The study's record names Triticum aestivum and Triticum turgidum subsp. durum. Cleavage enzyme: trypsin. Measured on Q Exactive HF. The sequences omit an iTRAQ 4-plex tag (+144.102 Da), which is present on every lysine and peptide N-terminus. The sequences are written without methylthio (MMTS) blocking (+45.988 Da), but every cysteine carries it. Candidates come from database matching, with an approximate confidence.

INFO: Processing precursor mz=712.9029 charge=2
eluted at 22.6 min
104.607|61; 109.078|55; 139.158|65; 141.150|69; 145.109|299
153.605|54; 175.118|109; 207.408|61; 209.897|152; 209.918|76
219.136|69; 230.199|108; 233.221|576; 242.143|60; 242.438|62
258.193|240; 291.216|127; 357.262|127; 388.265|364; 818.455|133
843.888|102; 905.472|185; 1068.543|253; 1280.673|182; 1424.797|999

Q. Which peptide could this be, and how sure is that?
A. LVYSAASNSPK, 0.99

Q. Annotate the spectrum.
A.
145.109	tag ion
230.199	a1
258.193	b1
291.216	y1
357.262	b2
388.265	y2
818.455	y7
905.472	y8
1068.543	y9
1424.797	prec

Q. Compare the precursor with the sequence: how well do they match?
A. The computed m/z is 712.9030; the error is therefore -0.2 ppm.

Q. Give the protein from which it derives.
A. 26S proteasome non-ATPase regulatory subunit 5 (TRITD_1Av1G214780, A0A9R0QFV5, Triticum turgidum), residues 584 to 594 (not unique: other genes encoding it, 4).

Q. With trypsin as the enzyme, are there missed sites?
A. Missed cleavages: none.

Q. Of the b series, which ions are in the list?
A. b1 and b2.